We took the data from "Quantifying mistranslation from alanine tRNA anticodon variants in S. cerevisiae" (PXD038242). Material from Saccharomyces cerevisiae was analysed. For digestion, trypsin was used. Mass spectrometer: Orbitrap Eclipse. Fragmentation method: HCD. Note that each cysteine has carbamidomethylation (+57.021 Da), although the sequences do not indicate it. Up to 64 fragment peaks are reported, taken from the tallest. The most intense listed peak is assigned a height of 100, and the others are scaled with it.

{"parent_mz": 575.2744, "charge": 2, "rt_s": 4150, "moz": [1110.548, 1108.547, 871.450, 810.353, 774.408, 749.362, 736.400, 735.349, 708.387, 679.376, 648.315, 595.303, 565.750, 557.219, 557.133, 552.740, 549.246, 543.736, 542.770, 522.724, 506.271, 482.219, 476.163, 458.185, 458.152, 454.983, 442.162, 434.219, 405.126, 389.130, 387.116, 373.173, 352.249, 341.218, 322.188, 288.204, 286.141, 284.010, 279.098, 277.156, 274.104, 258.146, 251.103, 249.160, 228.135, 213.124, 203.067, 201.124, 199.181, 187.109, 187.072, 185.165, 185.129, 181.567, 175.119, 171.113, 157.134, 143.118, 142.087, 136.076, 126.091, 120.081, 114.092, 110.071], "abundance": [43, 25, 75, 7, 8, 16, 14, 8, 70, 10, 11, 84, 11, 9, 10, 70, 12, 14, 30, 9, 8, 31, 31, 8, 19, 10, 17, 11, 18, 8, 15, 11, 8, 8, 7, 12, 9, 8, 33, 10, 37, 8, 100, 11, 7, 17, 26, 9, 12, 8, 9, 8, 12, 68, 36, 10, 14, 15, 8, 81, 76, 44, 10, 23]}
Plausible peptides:
  DYYLICFR: very high, 99%
Modifications: only the fixed ones
Mass error: +1.5 ppm
Bonds covered: 6 of 7
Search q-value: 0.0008
Source protein: Manganese resistance protein MNR2 (MNR2, P35724)
Protein's organism: Saccharomyces cerevisiae
Fragment matches:
120.081: imm. F
136.076: imm. Y
175.119: y1
251.103: a2
279.098: b2
322.188: y2
442.162: b3
482.219: y3
595.303: y4
708.387: y5
810.353: b6-H2O
871.450: y6